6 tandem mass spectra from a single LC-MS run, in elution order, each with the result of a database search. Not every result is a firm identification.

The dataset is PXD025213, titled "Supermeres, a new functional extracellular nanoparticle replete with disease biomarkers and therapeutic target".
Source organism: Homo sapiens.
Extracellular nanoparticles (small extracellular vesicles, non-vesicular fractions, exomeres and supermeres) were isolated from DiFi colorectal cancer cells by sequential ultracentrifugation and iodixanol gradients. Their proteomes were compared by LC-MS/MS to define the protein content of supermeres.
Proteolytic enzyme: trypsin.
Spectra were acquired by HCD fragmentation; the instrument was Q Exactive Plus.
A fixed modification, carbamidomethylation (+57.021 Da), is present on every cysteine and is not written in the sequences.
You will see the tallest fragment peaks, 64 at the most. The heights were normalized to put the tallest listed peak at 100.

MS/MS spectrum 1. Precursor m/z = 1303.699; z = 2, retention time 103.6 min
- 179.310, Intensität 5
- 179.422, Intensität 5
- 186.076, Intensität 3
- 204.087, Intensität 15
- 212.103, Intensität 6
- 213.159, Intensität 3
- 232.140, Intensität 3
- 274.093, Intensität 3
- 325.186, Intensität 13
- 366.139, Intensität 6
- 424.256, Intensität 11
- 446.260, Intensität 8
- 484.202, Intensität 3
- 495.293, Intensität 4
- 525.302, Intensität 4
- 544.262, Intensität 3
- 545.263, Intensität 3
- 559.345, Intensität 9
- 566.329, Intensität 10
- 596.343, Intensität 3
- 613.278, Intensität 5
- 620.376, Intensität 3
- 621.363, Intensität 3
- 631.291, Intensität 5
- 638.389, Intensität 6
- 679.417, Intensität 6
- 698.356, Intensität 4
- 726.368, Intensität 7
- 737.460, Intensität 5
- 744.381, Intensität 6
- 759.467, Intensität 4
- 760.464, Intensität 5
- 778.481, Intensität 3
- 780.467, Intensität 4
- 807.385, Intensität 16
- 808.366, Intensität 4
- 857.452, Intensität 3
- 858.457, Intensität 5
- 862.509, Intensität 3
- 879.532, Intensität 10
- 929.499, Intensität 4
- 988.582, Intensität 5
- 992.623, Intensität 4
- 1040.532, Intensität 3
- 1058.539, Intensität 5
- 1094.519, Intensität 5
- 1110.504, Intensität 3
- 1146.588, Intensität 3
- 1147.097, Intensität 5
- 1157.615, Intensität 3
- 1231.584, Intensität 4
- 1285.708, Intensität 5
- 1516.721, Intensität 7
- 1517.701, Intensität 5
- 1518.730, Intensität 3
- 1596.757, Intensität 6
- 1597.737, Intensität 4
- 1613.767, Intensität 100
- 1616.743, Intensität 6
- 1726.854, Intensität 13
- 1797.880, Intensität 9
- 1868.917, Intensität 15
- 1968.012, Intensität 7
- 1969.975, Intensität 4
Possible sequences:
1. VLTPNLVAALPPSTHGAGWQLFCR picked at isotope +1 [0.90]
Share of listed intensity explained: 60% | Bond coverage: 11 of 23
Annotated peaks:
- 179.310, Intensität 5 n/a
- 179.422, Intensität 5 n/a
- 186.076, Intensität 3 n/a
- 204.087, Intensität 15 n/a
- 212.103, Intensität 6 int PN
- 213.159, Intensität 3 b2
- 232.140, Intensität 3 n/a
- 274.093, Intensität 3 n/a
- 325.186, Intensität 13 int PNL
- 366.139, Intensität 6 n/a
- 424.256, Intensität 11 int PNLV
- 446.260, Intensität 8 n/a
- 484.202, Intensität 3 n/a
- 495.293, Intensität 4 int PNLVA
- 525.302, Intensität 4 b5
- 544.262, Intensität 3 n/a
- 545.263, Intensität 3 n/a
- 559.345, Intensität 9 n/a
- 566.329, Intensität 10 int PNLVAA
- 596.343, Intensität 3 n/a
- 613.278, Intensität 5 n/a
- 620.376, Intensität 3 b6-H2O
- 621.363, Intensität 3 b6-NH3
- 631.291, Intensität 5 n/a
- 638.389, Intensität 6 b6
- 679.417, Intensität 6 n/a
- 698.356, Intensität 4 n/a
- 726.368, Intensität 7 n/a
- 737.460, Intensität 5 b7
- 744.381, Intensität 6 n/a
- 759.467, Intensität 4 n/a
- 760.464, Intensität 5 n/a
- 778.481, Intensität 3 n/a
- 780.467, Intensität 4 n/a
- 807.385, Intensität 16 y14²⁺
- 808.366, Intensität 4 n/a
- 857.452, Intensität 3 n/a
- 858.457, Intensität 5 n/a
- 862.509, Intensität 3 b9-NH3
- 879.532, Intensität 10 b9
- 929.499, Intensität 4 n/a
- 988.582, Intensität 5 n/a
- 992.623, Intensität 4 b10
- 1040.532, Intensität 3 n/a
- 1058.539, Intensität 5 n/a
- 1094.519, Intensität 5 y9
- 1110.504, Intensität 3 n/a
- 1146.588, Intensität 3 y21²⁺
- 1147.097, Intensität 5 y21²⁺ isotope
- 1157.615, Intensität 3 n/a
- 1231.584, Intensität 4 y10
- 1285.708, Intensität 5 n/a
- 1516.721, Intensität 7 y13
- 1517.701, Intensität 5 n/a
- 1518.730, Intensität 3 n/a
- 1596.757, Intensität 6 y14-NH3
- 1597.737, Intensität 4 n/a
- 1613.767, Intensität 100 y14
- 1616.743, Intensität 6 n/a
- 1726.854, Intensität 13 y15
- 1797.880, Intensität 9 y16
- 1868.917, Intensität 15 y17
- 1968.012, Intensität 7 y18
- 1969.975, Intensität 4 n/a

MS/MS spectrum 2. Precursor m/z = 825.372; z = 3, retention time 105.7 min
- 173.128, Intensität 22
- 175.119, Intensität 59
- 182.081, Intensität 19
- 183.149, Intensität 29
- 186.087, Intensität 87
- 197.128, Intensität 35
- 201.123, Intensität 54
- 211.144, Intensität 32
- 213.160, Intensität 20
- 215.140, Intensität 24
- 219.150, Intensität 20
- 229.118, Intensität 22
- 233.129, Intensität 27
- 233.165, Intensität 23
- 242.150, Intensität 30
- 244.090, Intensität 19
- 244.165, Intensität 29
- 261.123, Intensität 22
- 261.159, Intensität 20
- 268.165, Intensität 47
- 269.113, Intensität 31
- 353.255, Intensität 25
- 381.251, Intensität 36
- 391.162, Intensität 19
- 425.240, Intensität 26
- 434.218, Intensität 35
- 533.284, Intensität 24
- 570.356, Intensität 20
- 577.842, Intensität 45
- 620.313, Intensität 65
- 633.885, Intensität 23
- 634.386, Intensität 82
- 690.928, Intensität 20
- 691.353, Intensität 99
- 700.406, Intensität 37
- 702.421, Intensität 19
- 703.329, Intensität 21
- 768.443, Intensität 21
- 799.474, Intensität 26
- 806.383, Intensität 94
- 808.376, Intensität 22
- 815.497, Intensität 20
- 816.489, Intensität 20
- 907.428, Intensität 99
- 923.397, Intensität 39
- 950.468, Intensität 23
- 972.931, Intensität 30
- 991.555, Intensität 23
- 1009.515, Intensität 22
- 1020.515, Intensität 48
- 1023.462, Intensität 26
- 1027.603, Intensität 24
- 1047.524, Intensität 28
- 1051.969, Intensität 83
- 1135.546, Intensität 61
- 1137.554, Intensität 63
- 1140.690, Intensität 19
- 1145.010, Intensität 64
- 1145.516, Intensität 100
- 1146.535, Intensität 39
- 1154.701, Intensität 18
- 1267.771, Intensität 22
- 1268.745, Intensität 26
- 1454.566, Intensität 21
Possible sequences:
1. GQWGTVCDNLWDLTDASVVCR and a sodium ion in place of a proton (+21.982 Da), position not fixed by the fragments [0.90]
Annotated peaks:
- 173.128, Intensität 22 n/a
- 175.119, Intensität 59 y1
- 182.081, Intensität 19 n/a
- 183.149, Intensität 29 n/a
- 186.087, Intensität 87 b2
- 197.128, Intensität 35 n/a
- 201.123, Intensität 54 n/a
- 211.144, Intensität 32 n/a
- 213.160, Intensität 20 n/a
- 215.140, Intensität 24 n/a
- 219.150, Intensität 20 n/a
- 229.118, Intensität 22 n/a
- 233.129, Intensität 27 n/a
- 233.165, Intensität 23 n/a
- 242.150, Intensität 30 n/a
- 244.090, Intensität 19 n/a
- 244.165, Intensität 29 n/a
- 261.123, Intensität 22 n/a
- 261.159, Intensität 20 n/a
- 268.165, Intensität 47 n/a
- 269.113, Intensität 31 n/a
- 353.255, Intensität 25 n/a
- 381.251, Intensität 36 n/a
- 391.162, Intensität 19 n/a
- 425.240, Intensität 26 n/a
- 434.218, Intensität 35 y3
- 533.284, Intensität 24 y4
- 570.356, Intensität 20 n/a
- 577.842, Intensität 45 n/a
- 620.313, Intensität 65 y5
- 633.885, Intensität 23 n/a
- 634.386, Intensität 82 n/a
- 690.928, Intensität 20 n/a
- 691.353, Intensität 99 y6
- 700.406, Intensität 37 n/a
- 702.421, Intensität 19 n/a
- 703.329, Intensität 21 n/a
- 768.443, Intensität 21 n/a
- 799.474, Intensität 26 n/a
- 806.383, Intensität 94 y7
- 808.376, Intensität 22 n/a
- 815.497, Intensität 20 n/a
- 816.489, Intensität 20 n/a
- 907.428, Intensität 99 y8
- 923.397, Intensität 39 y15²⁺
- 950.468, Intensität 23 n/a
- 972.931, Intensität 30 y16²⁺
- 991.555, Intensität 23 n/a
- 1009.515, Intensität 22 n/a
- 1020.515, Intensität 48 y9
- 1023.462, Intensität 26 y17²⁺
- 1027.603, Intensität 24 n/a
- 1047.524, Intensität 28 n/a
- 1051.969, Intensität 83 y18²⁺
- 1135.546, Intensität 61 y10
- 1137.554, Intensität 63 n/a
- 1140.690, Intensität 19 n/a
- 1145.010, Intensität 64 y19²⁺
- 1145.516, Intensität 100 y19²⁺ isotope
- 1146.535, Intensität 39 n/a
- 1154.701, Intensität 18 n/a
- 1267.771, Intensität 22 n/a
- 1268.745, Intensität 26 n/a
- 1454.566, Intensität 21 b12

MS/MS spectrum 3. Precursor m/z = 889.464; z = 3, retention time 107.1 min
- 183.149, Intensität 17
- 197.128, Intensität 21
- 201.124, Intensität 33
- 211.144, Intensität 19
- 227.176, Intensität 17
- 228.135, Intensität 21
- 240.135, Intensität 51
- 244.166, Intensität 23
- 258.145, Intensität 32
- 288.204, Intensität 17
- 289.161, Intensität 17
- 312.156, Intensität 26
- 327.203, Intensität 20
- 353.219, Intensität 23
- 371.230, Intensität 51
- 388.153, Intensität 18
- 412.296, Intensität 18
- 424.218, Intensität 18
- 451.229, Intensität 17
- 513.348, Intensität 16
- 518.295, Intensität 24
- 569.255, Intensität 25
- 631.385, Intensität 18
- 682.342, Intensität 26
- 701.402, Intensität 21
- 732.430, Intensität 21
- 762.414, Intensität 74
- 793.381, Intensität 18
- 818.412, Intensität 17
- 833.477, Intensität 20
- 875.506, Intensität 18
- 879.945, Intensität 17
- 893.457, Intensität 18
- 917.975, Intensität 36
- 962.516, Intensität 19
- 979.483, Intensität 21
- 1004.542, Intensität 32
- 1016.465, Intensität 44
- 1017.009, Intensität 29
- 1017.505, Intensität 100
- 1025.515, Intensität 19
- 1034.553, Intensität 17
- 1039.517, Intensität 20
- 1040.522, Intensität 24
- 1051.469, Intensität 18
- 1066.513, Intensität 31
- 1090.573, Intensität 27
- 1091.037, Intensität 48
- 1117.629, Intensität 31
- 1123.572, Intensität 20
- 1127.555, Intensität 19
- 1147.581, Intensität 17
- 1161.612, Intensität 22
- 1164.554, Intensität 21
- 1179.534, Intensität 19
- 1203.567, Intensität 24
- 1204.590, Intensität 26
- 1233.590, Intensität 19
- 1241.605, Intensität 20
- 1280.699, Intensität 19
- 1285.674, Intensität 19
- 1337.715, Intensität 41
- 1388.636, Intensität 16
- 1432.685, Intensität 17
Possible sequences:
1. EKLIFPYVELDLHSYDLGIENR picked at isotope +3 [0.90]
Share of listed intensity explained: 27% | Bond coverage: 9 of 21
Annotated peaks:
- 183.149, Intensität 17 n/a
- 197.128, Intensität 21 n/a
- 201.124, Intensität 33 n/a
- 211.144, Intensität 19 n/a
- 227.176, Intensität 17 n/a
- 228.135, Intensität 21 n/a
- 240.135, Intensität 51 b2-H2O
- 244.166, Intensität 23 n/a
- 258.145, Intensität 32 b2
- 288.204, Intensität 17 n/a
- 289.161, Intensität 17 y2
- 312.156, Intensität 26 n/a
- 327.203, Intensität 20 n/a
- 353.219, Intensität 23 b3-H2O
- 371.230, Intensität 51 b3
- 388.153, Intensität 18 n/a
- 412.296, Intensität 18 n/a
- 424.218, Intensität 18 n/a
- 451.229, Intensität 17 n/a
- 513.348, Intensität 16 n/a
- 518.295, Intensität 24 n/a
- 569.255, Intensität 25 n/a
- 631.385, Intensität 18 b5
- 682.342, Intensität 26 n/a
- 701.402, Intensität 21 y6
- 732.430, Intensität 21 n/a
- 762.414, Intensität 74 n/a
- 793.381, Intensität 18 n/a
- 818.412, Intensität 17 n/a
- 833.477, Intensität 20 n/a
- 875.506, Intensität 18 n/a
- 879.945, Intensität 17 n/a
- 893.457, Intensität 18 n/a
- 917.975, Intensität 36 n/a
- 962.516, Intensität 19 n/a
- 979.483, Intensität 21 y8
- 1004.542, Intensität 32 n/a
- 1016.465, Intensität 44 n/a
- 1017.009, Intensität 29 y17²⁺
- 1017.505, Intensität 100 y17²⁺ isotope
- 1025.515, Intensität 19 n/a
- 1034.553, Intensität 17 n/a
- 1039.517, Intensität 20 n/a
- 1040.522, Intensität 24 n/a
- 1051.469, Intensität 18 n/a
- 1066.513, Intensität 31 y9
- 1090.573, Intensität 27 n/a
- 1091.037, Intensität 48 n/a
- 1117.629, Intensität 31 n/a
- 1123.572, Intensität 20 b19²⁺
- 1127.555, Intensität 19 n/a
- 1147.581, Intensität 17 n/a
- 1161.612, Intensität 22 n/a
- 1164.554, Intensität 21 n/a
- 1179.534, Intensität 19 n/a
- 1203.567, Intensität 24 y10
- 1204.590, Intensität 26 n/a
- 1233.590, Intensität 19 n/a
- 1241.605, Intensität 20 n/a
- 1280.699, Intensität 19 n/a
- 1285.674, Intensität 19 n/a
- 1337.715, Intensität 41 n/a
- 1388.636, Intensität 16 n/a
- 1432.685, Intensität 17 n/a

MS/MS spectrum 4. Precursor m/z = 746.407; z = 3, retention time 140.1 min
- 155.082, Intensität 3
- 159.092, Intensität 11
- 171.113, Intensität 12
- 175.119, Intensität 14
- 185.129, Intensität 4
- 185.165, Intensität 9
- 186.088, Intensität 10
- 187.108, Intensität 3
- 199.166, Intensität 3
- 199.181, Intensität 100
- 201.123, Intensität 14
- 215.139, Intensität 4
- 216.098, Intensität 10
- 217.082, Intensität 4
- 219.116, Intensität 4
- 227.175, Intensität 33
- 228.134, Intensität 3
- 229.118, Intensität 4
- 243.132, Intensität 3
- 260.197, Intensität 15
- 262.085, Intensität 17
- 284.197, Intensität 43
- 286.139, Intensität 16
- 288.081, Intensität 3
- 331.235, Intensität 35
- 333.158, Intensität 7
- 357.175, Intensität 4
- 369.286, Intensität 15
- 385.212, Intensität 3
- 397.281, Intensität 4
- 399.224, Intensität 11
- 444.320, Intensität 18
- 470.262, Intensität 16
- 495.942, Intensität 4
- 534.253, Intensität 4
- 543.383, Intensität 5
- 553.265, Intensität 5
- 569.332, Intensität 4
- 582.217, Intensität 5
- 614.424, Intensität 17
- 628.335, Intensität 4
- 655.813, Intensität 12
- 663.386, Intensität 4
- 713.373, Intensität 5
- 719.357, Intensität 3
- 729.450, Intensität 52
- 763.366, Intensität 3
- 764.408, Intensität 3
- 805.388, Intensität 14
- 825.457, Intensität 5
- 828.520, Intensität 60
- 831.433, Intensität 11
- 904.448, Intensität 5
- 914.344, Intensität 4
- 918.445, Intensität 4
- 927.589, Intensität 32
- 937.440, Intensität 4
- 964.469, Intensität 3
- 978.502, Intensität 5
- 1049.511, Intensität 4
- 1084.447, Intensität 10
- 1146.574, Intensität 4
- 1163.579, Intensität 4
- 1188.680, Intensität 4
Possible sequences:
1. IIGIN[Deamidated]GDFFANM[Oxidation]VVDAVLAIK [0.95]
Share of listed intensity explained: 73% | Bond coverage: 16 of 20
Annotated peaks:
- 155.082, Intensität 3 n/a
- 159.092, Intensität 11 n/a
- 171.113, Intensität 12 int IG
- 175.119, Intensität 14 n/a
- 185.129, Intensität 4 int LA
- 185.165, Intensität 9 n/a
- 186.088, Intensität 10 int AN
- 187.108, Intensität 3 n/a
- 199.166, Intensität 3 n/a
- 199.181, Intensität 100 a2
- 201.123, Intensität 14 int IN[Deamidated]-CO
- 215.139, Intensität 4 n/a
- 216.098, Intensität 10 n/a
- 217.082, Intensität 4 n/a
- 219.116, Intensität 4 n/a
- 227.175, Intensität 33 b2
- 228.134, Intensität 3 n/a
- 229.118, Intensität 4 int IN[Deamidated]
- 243.132, Intensität 3 n/a
- 260.197, Intensität 15 y2
- 262.085, Intensität 17 int NM[Oxidation]
- 284.197, Intensität 43 b3
- 286.139, Intensität 16 int GIN[Deamidated]
- 288.081, Intensität 3 int N[Deamidated]GD
- 331.235, Intensität 35 y3
- 333.158, Intensität 7 int FAN
- 357.175, Intensität 4 n/a
- 369.286, Intensität 15 a4
- 385.212, Intensität 3 int VVDA
- 397.281, Intensität 4 b4
- 399.224, Intensität 11 int IGIN[Deamidated]
- 444.320, Intensität 18 y4
- 470.262, Intensität 16 n/a
- 495.942, Intensität 4 n/a
- 534.253, Intensität 4 n/a
- 543.383, Intensität 5 y5
- 553.265, Intensität 5 n/a
- 569.332, Intensität 4 b6
- 582.217, Intensität 5 n/a
- 614.424, Intensität 17 y6
- 628.335, Intensität 4 n/a
- 655.813, Intensität 12 n/a
- 663.386, Intensität 4 n/a
- 713.373, Intensität 5 n/a
- 719.357, Intensität 3 n/a
- 729.450, Intensität 52 y7
- 763.366, Intensität 3 n/a
- 764.408, Intensität 3 n/a
- 805.388, Intensität 14 n/a
- 825.457, Intensität 5 n/a
- 828.520, Intensität 60 y8
- 831.433, Intensität 11 b8
- 904.448, Intensität 5 n/a
- 914.344, Intensität 4 n/a
- 918.445, Intensität 4 n/a
- 927.589, Intensität 32 y9
- 937.440, Intensität 4 n/a
- 964.469, Intensität 3 n/a
- 978.502, Intensität 5 b9
- 1049.511, Intensität 4 n/a
- 1084.447, Intensität 10 n/a
- 1146.574, Intensität 4 n/a
- 1163.579, Intensität 4 b11
- 1188.680, Intensität 4 y11

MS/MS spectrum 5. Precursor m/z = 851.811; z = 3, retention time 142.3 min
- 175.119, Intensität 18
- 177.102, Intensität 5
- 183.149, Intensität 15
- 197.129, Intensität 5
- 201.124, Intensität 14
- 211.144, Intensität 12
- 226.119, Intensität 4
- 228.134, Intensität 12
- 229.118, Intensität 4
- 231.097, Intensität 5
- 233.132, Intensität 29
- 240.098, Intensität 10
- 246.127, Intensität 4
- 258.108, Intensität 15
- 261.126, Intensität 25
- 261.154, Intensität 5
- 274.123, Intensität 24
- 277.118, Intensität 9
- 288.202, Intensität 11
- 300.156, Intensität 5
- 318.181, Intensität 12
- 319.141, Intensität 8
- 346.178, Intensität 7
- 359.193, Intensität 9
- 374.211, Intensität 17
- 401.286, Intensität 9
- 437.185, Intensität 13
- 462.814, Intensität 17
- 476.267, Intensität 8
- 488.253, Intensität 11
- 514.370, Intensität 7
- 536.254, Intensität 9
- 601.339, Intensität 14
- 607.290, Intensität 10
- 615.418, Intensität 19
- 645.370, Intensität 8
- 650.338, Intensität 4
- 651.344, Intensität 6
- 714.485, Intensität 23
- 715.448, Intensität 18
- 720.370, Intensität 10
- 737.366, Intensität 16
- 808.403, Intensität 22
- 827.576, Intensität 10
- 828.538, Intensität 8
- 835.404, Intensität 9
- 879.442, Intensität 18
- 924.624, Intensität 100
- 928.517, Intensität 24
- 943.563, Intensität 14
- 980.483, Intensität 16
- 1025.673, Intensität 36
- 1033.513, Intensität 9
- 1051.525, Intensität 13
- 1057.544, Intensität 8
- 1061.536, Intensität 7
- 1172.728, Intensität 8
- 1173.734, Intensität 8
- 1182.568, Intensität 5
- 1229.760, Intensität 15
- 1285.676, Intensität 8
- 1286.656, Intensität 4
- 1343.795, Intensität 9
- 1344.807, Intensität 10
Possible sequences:
1. M[Oxidation]ILNLTQSSGFNGFTPLVTLLLR picked at isotope +2 [0.85]
2. M[Oxidation]ILNLTQSSGFN[Deamidated]GFTPLVTLLLR picked at isotope +1 [0.10]
A deamidated peptide is hard to tell from a heavier isotope of the unmodified one.
Share of listed intensity explained: 56% | Bond coverage: 17 of 22
Annotated peaks for the leading candidate:
- 175.119, Intensität 18 y1
- 177.102, Intensität 5 n/a
- 183.149, Intensität 15 int PL-CO
- 197.129, Intensität 5 b2-CH4SO
- 201.124, Intensität 14 int VT
- 211.144, Intensität 12 int PL
- 226.119, Intensität 4 n/a
- 228.134, Intensität 12 int LN
- 229.118, Intensität 4 n/a
- 231.097, Intensität 5 n/a
- 233.132, Intensität 29 a2
- 240.098, Intensität 10 n/a
- 246.127, Intensität 4 n/a
- 258.108, Intensität 15 n/a
- 261.126, Intensität 25 b2
- 261.154, Intensität 5 n/a
- 274.123, Intensität 24 n/a
- 277.118, Intensität 9 n/a
- 288.202, Intensität 11 y2
- 300.156, Intensität 5 n/a
- 318.181, Intensität 12 n/a
- 319.141, Intensität 8 int GFN
- 346.178, Intensität 7 int FTP
- 359.193, Intensität 9 n/a
- 374.211, Intensität 17 b3
- 401.286, Intensität 9 y3
- 437.185, Intensität 13 n/a
- 462.814, Intensität 17 y8²⁺
- 476.267, Intensität 8 n/a
- 488.253, Intensität 11 b4
- 514.370, Intensität 7 y4
- 536.254, Intensität 9 n/a
- 601.339, Intensität 14 b5
- 607.290, Intensität 10 n/a
- 615.418, Intensität 19 y5
- 645.370, Intensität 8 n/a
- 650.338, Intensität 4 n/a
- 651.344, Intensität 6 n/a
- 714.485, Intensität 23 y6
- 715.448, Intensität 18 n/a
- 720.370, Intensität 10 n/a
- 737.366, Intensität 16 n/a
- 808.403, Intensität 22 n/a
- 827.576, Intensität 10 y7
- 828.538, Intensität 8 n/a
- 835.404, Intensität 9 n/a
- 879.442, Intensität 18 n/a
- 924.624, Intensität 100 y8
- 928.517, Intensität 24 n/a
- 943.563, Intensität 14 n/a
- 980.483, Intensität 16 n/a
- 1025.673, Intensität 36 y9
- 1033.513, Intensität 9 n/a
- 1051.525, Intensität 13 n/a
- 1057.544, Intensität 8 n/a
- 1061.536, Intensität 7 b10
- 1172.728, Intensität 8 y10
- 1173.734, Intensität 8 y10 isotope
- 1182.568, Intensität 5 n/a
- 1229.760, Intensität 15 y11
- 1285.676, Intensität 8 n/a
- 1286.656, Intensität 4 n/a
- 1343.795, Intensität 9 y12
- 1344.807, Intensität 10 y12 isotope

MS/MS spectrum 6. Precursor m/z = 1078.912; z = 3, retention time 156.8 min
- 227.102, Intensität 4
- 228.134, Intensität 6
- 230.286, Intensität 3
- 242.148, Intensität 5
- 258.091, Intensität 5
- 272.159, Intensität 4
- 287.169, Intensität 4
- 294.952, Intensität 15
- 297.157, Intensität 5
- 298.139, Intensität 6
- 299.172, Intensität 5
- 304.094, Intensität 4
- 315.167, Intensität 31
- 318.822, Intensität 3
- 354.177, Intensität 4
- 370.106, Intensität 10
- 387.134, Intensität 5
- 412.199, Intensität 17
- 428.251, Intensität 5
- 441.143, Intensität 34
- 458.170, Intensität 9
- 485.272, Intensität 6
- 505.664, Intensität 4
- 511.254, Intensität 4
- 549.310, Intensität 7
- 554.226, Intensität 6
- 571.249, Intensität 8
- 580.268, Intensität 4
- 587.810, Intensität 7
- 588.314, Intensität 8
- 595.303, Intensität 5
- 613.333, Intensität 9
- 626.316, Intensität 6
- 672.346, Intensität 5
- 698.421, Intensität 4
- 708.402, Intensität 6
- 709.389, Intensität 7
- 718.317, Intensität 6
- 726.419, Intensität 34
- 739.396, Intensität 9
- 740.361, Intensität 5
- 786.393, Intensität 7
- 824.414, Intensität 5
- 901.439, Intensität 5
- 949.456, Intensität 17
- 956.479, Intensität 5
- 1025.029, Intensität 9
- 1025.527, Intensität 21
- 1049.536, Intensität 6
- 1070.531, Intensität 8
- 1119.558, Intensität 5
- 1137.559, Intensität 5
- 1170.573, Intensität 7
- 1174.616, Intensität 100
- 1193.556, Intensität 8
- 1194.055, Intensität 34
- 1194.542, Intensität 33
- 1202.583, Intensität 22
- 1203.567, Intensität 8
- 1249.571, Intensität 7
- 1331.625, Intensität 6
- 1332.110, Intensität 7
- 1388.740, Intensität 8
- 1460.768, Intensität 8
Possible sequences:
1. NSILQGIPWQLFNYVATIPDNSIVLMASK picked at isotope +2 [0.55]
2. NSILQGIPWQLFN[Deamidated]YVATIPDNSIVLMASK picked at isotope +1 [0.25]
3. NSILQGIPWQ[Deamidated]LFNYVATIPDNSIVLMASK picked at isotope +1 [0.05]
A deamidated peptide is hard to tell from a heavier isotope of the unmodified one.
Annotated peaks for the leading candidate:
- 227.102, Intensität 4 n/a
- 228.134, Intensität 6 n/a
- 230.286, Intensität 3 n/a
- 242.148, Intensität 5 n/a
- 258.091, Intensität 5 n/a
- 272.159, Intensität 4 int VAT
- 287.169, Intensität 4 a3
- 294.952, Intensität 15 n/a
- 297.157, Intensität 5 b3-H2O
- 298.139, Intensität 6 b3-NH3
- 299.172, Intensität 5 int LQG
- 304.094, Intensität 4 n/a
- 315.167, Intensität 31 b3
- 318.822, Intensität 3 n/a
- 354.177, Intensität 4 n/a
- 370.106, Intensität 10 n/a
- 387.134, Intensität 5 n/a
- 412.199, Intensität 17 int PWQ
- 428.251, Intensität 5 b4
- 441.143, Intensität 34 n/a
- 458.170, Intensität 9 n/a
- 485.272, Intensität 6 n/a
- 505.664, Intensität 4 n/a
- 511.254, Intensität 4 n/a
- 549.310, Intensität 7 y5
- 554.226, Intensität 6 n/a
- 571.249, Intensität 8 n/a
- 580.268, Intensität 4 n/a
- 587.810, Intensität 7 y11²⁺
- 588.314, Intensität 8 y11²⁺ isotope
- 595.303, Intensität 5 n/a
- 613.333, Intensität 9 b6
- 626.316, Intensität 6 int PDNSIV
- 672.346, Intensität 5 n/a
- 698.421, Intensität 4 a7
- 708.402, Intensität 6 b7-H2O
- 709.389, Intensität 7 b7-NH3
- 718.317, Intensität 6 n/a
- 726.419, Intensität 34 b7
- 739.396, Intensität 9 n/a
- 740.361, Intensität 5 n/a
- 786.393, Intensität 7 int PWQLFN
- 824.414, Intensität 5 n/a
- 901.439, Intensität 5 n/a
- 949.456, Intensität 17 n/a
- 956.479, Intensität 5 n/a
- 1025.029, Intensität 9 n/a
- 1025.527, Intensität 21 n/a
- 1049.536, Intensität 6 n/a
- 1070.531, Intensität 8 n/a
- 1119.558, Intensität 5 n/a
- 1137.559, Intensität 5 n/a
- 1170.573, Intensität 7 n/a
- 1174.616, Intensität 100 y11
- 1193.556, Intensität 8 n/a
- 1194.055, Intensität 34 n/a
- 1194.542, Intensität 33 n/a
- 1202.583, Intensität 22 n/a
- 1203.567, Intensität 8 n/a
- 1249.571, Intensität 7 n/a
- 1331.625, Intensität 6 n/a
- 1332.110, Intensität 7 n/a
- 1388.740, Intensität 8 y13
- 1460.768, Intensität 8 n/a